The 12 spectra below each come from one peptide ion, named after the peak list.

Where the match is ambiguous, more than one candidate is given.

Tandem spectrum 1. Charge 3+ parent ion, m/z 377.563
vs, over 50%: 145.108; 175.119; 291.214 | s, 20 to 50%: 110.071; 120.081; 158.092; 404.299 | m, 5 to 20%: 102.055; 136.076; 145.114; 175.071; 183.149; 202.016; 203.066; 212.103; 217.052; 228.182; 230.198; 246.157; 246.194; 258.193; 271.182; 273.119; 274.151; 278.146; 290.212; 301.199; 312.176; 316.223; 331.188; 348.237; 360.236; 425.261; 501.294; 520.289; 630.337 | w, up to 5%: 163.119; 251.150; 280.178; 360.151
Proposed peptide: [+144.1021]-WLGEPIK[+144.1021] - 95%
Monoisotopic mass: 1129.6739 Da
Protein's organism: Mus musculus
Residues whose order the peaks leave open: L2-G3
Assignments: {"Imm-E": 102.055, "tag ion": 145.108, "y1": 291.214, "b1": 331.188, "y2": 404.299, "b3": 501.294, "b4": 630.337}

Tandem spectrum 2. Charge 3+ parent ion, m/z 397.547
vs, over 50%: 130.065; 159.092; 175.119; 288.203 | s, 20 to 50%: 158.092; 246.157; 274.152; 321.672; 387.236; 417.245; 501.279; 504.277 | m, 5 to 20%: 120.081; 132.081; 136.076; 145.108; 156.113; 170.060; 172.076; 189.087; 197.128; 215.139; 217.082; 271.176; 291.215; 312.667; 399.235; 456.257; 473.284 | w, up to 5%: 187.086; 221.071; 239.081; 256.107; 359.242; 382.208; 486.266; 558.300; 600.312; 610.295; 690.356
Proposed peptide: [+144.1021]-ELNWSELR - 99%
Monoisotopic mass: 1189.6213 Da
Protein's organism: Mus musculus
Residues whose order the peaks leave open: none
Assignments: {"tag ion": 145.108, "y1-NH3": 158.092, "Imm-W": 159.092, "y1": 175.119, "int SE-CO": 189.087, "int SE": 217.082, "a1": 246.157, "y2-NH3": 271.176, "b1": 274.152, "y2": 288.203, "a2": 359.242, "b2": 387.236, "y3-H2O": 399.235, "y3": 417.245, "a3": 473.284, "y4-H2O": 486.266, "b3": 501.279, "y4": 504.277, "y5": 690.356}

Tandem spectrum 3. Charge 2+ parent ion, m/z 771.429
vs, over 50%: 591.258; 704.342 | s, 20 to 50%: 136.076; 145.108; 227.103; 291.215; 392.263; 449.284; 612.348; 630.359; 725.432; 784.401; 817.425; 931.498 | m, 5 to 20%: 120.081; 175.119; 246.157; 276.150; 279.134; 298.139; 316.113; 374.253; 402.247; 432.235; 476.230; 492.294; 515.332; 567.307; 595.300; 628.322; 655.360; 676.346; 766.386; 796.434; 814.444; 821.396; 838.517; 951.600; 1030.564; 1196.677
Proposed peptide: [+144.1021]-MAEDLILYGTK[+144.1021] - 99%
Monoisotopic mass: 1540.8415 Da
Protein's organism: Mus musculus
Residues whose order the peaks leave open: A2-E3
Assignments: {"Imm-Y": 136.076, "tag ion": 145.108, "b1": 276.150, "y1": 291.215, "int AED": 316.113, "y2-H2O": 374.253, "y2": 392.263, "y3": 449.284, "b3": 476.230, "b4": 591.258, "y4": 612.348, "a5": 676.346, "b5": 704.342, "y5": 725.432, "b6": 817.425, "y6": 838.517, "y7": 951.600}

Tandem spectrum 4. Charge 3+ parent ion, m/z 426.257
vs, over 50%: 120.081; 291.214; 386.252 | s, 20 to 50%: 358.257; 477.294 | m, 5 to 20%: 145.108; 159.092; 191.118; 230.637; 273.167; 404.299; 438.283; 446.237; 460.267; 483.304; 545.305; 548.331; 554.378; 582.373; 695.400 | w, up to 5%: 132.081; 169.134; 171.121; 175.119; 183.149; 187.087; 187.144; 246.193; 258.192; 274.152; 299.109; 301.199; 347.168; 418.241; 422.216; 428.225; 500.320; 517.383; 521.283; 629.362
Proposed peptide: [+144.1021]-AGIPVFAWK[+144.1021] - 90%
Monoisotopic mass: 1275.7583 Da
Residues whose order the peaks leave open: A1-G2
Assignments: {"Imm-F": 120.081, "tag ion": 145.108, "Imm-W": 159.092, "y2-NH3++": 230.637, "b2": 273.167, "y1": 291.214, "a3": 358.257, "b3": 386.252, "y2-NH3": 460.267, "y2": 477.294, "b4": 483.304, "y3": 548.331, "a5": 554.378, "b5": 582.373, "y4": 695.400}

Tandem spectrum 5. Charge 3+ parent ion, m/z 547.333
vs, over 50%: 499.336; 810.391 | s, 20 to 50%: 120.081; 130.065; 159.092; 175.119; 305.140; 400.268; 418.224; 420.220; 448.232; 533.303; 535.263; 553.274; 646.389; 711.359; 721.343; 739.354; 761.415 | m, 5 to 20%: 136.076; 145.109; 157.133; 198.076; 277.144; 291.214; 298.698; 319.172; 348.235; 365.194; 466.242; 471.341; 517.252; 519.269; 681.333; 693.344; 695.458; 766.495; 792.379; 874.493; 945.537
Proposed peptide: [+144.1021]-VVGVPVALDLITSGR - 99%
Monoisotopic mass: 1638.9790 Da
Protein's organism: Mus musculus
Residues whose order the peaks leave open: V1-G3, P5-V6, S13-G14
Assignments: {"tag ion": 145.109, "y1": 175.119, "y3": 319.172, "b3": 400.268, "y4": 420.220, "a4": 471.341, "b4": 499.336, "y5": 533.303, "y6": 646.389, "b6": 695.458, "y7": 761.415, "b7": 766.495, "y8": 874.493, "y9": 945.537}

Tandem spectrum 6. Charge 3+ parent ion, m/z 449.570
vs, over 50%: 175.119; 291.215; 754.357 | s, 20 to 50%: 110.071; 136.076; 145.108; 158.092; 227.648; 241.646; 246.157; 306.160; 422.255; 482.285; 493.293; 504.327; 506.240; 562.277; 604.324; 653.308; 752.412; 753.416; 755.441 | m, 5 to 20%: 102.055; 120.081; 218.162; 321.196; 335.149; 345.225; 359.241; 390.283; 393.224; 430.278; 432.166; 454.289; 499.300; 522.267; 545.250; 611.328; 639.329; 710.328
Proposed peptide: [+144.1021]-TLASNGPNLC[+57.0215]R - 99%
Monoisotopic mass: 1345.6894 Da
Protein's organism: Mus musculus
Residues whose order the peaks leave open: S4-P7, N8-L9
Assignments: {"tag ion": 145.108, "y1-NH3": 158.092, "y1": 175.119, "a1": 218.162, "b1": 246.157, "y2": 335.149, "b2": 359.241, "b3": 430.278, "b4-H2O": 499.300, "y4-NH3": 545.250, "y4": 562.277}

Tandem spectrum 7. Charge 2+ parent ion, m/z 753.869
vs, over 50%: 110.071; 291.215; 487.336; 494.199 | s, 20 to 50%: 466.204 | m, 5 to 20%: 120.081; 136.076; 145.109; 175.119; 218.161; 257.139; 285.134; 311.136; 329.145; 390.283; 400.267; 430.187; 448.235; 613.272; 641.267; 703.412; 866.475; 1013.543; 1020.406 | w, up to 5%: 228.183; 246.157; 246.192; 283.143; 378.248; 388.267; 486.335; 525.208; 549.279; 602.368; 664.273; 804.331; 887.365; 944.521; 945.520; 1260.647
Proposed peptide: [+144.1021]-TTC[+57.0215]HC[+57.0215]SEPVK[+144.1021] - 95%
Monoisotopic mass: 1505.7210 Da
Protein's organism: Mus musculus
Residues whose order the peaks leave open: T2-C5, S6-E7
Assignments: {"Imm-H": 110.071, "tag ion": 145.109, "a1": 218.161, "b1": 246.157, "y1": 291.215, "y2": 390.283, "y3": 487.336, "y5": 703.412, "b5": 804.331, "b7": 1020.406}

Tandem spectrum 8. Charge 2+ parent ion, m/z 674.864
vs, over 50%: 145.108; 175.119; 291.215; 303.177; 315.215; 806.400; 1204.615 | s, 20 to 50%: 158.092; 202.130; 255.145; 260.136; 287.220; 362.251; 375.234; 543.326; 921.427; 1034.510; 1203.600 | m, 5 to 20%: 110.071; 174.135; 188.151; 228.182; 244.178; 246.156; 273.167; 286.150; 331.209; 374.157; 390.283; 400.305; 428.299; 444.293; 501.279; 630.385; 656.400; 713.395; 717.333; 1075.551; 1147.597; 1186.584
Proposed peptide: [+144.1021]-GIIDSTVSEQR - 99%
Monoisotopic mass: 1347.7116 Da
Protein's organism: Mus musculus
Residues whose order the peaks leave open: S5-E9
Assignments: {"tag ion": 145.108, "y1-NH3": 158.092, "a1": 174.135, "y1": 175.119, "b1": 202.130, "y2-NH3": 286.150, "a2": 287.220, "y2": 303.177, "b2": 315.215, "a3": 400.305, "b3": 428.299, "b4": 543.326, "b6-H2O": 713.395, "y7": 806.400, "y8": 921.427, "y9": 1034.510, "y10": 1147.597}

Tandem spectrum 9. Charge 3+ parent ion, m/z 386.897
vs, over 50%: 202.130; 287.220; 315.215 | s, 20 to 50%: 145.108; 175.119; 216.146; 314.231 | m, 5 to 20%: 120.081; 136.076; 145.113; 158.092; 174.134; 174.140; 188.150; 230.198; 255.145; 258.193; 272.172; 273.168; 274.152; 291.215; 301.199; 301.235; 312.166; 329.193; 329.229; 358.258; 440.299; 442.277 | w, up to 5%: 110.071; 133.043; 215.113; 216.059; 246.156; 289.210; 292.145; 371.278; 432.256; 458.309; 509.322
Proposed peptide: [+144.1021]-LLSC[+57.0215]VLGPR - 99%
Monoisotopic mass: 1157.6712 Da
Protein's organism: Mus musculus
Residues whose order the peaks leave open: C4-V5
Assignments: {"Imm-C(cam)": 133.043, "tag ion": 145.108, "y1-NH3": 158.092, "y1": 175.119, "a1": 230.198, "y2-NH3": 255.145, "b1": 258.193, "y2": 272.172, "y3-NH3": 312.166, "y3": 329.193, "b2": 371.278, "b3-H2O": 440.299, "y4": 442.277, "b3": 458.309}

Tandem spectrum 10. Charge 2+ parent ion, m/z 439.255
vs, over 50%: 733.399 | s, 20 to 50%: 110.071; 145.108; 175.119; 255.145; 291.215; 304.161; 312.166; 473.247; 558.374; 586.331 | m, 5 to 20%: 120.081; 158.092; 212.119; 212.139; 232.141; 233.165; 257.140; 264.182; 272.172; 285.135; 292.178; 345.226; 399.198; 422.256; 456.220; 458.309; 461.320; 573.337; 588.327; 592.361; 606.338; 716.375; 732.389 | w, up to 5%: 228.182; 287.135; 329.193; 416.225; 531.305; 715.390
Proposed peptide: [+144.1021]-FLGSGPR - 99%
Monoisotopic mass: 876.4939 Da
Protein's organism: Mus musculus
Residues whose order the peaks leave open: none
Assignments: {"Imm-F": 120.081, "tag ion": 145.108, "y1-NH3": 158.092, "y1": 175.119, "y2-NH3": 255.145, "a1": 264.182, "y2": 272.172, "b1": 292.178, "y3-NH3": 312.166, "y3": 329.193, "y4-NH3": 399.198, "y4": 416.225, "y5-NH3": 456.220, "y5": 473.247, "b4-H2O": 531.305, "y6": 586.331, "b5-H2O": 588.327, "b5": 606.338}

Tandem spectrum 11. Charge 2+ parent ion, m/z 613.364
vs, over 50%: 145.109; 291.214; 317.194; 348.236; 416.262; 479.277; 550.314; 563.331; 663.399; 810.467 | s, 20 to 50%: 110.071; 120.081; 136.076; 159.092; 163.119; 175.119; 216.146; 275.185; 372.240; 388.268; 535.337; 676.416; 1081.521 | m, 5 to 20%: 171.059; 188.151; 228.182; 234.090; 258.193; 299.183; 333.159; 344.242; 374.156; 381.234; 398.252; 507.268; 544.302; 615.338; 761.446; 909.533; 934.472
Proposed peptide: [+144.1021]-ATVFLAMGK[+144.1021] - 99%
Monoisotopic mass: 1224.7144 Da
Protein's organism: Mus musculus
Residues whose order the peaks leave open: none
Assignments: {"Imm-F": 120.081, "tag ion": 145.109, "a1": 188.151, "b1": 216.146, "y1": 291.214, "b2-H2O": 299.183, "b2": 317.194, "y2": 348.236, "a3": 388.268, "b3-H2O": 398.252, "b3": 416.262, "y3": 479.277, "a4": 535.337, "y4": 550.314, "b4": 563.331, "y5": 663.399, "b5": 676.416, "y6": 810.467, "y7": 909.533}

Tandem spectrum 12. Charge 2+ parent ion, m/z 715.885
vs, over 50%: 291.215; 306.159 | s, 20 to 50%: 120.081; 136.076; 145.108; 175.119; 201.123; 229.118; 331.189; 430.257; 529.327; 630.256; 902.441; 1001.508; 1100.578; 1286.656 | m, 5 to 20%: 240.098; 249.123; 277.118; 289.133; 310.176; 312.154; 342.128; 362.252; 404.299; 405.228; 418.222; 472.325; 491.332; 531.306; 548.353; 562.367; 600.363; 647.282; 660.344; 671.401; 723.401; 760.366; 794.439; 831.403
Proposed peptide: [+144.1021]-WVVAALPEDMR - 99%
Monoisotopic mass: 1429.7510 Da
Protein's organism: Mus musculus
Residues whose order the peaks leave open: P7-D9
Assignments: {"tag ion": 145.108, "y1": 175.119, "y2-NH3": 289.133, "y2": 306.159, "b1": 331.189, "int PED": 342.128, "b2": 430.257, "b3": 529.327, "b4": 600.363, "y5-NH3": 630.256, "y5": 647.282, "b5": 671.401, "y6": 760.366, "y7": 831.403, "y8": 902.441, "y9": 1001.508, "y10": 1100.578}

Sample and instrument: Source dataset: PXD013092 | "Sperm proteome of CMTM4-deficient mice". Source organism: Mus musculus. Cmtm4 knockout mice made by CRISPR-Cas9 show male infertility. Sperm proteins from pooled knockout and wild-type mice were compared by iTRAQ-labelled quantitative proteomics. Sample details: material: sperm; itraq mix: Cmtm4 knockout and wild type. The protein sample was treated with trypsin for digestion. Mass spectrometer: Q Exactive.